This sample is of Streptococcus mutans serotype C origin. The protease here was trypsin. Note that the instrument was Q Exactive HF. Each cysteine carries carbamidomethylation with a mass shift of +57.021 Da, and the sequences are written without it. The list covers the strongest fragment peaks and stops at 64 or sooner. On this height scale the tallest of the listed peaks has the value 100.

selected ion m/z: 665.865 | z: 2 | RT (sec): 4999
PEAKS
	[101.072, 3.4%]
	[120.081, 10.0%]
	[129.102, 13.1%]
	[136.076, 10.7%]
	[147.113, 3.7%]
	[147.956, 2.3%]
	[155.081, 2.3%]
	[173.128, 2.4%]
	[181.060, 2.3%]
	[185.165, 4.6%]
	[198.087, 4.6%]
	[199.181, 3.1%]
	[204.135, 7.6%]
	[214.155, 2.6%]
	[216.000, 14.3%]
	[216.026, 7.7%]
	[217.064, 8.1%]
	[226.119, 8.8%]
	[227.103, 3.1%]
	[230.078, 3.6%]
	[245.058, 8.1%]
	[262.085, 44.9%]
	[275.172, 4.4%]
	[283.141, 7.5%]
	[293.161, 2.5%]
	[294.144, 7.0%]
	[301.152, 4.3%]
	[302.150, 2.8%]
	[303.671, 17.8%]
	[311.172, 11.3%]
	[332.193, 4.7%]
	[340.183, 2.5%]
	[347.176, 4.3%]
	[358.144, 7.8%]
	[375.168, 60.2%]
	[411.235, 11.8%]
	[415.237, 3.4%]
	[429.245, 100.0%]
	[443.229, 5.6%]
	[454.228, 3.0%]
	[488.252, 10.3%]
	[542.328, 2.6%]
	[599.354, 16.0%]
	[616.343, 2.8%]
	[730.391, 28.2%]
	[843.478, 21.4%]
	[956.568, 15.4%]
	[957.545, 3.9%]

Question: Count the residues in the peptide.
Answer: 13 residues in total.

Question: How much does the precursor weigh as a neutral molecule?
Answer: Applying (m/z − 1.00728) × 2 yields 1329.715 Da.

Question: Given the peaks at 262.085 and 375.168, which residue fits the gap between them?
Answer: They sit 113.083 apart, and that matches leucine or isoleucine (L/I) (residue mass 113.084).

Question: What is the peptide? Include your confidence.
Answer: M(+15.99)NLLIMGLPGAGK
Confidence: 99%

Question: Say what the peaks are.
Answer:
- 129.102: y1-H2O
- 147.113: y1
- 155.081: int. PG
- 198.087: b2-CH4SO
- 204.135: y2
- 226.119: int. PGA
- 245.058: b2-NH3
- 262.085: b2
- 275.172: y3
- 283.141: int. PGAG
- 311.172: b3-CH4SO
- 332.193: y4
- 347.176: a3
- 358.144: b3-NH3
- 375.168: b3
- 415.237: int. LIMG
- 429.245: y5
- 488.252: b4
- 542.328: y6
- 599.354: y7
- 730.391: y8
- 843.478: y9
- 956.568: y10

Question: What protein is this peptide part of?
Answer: Adenylate kinase (adk, Q8DS33), residues 1 to 13.

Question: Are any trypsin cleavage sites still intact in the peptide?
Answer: None were missed.

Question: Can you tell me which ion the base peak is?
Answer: The ion at m/z 429.245 is y5, corresponding to the last 5 residues (PGAGK), charge 1+.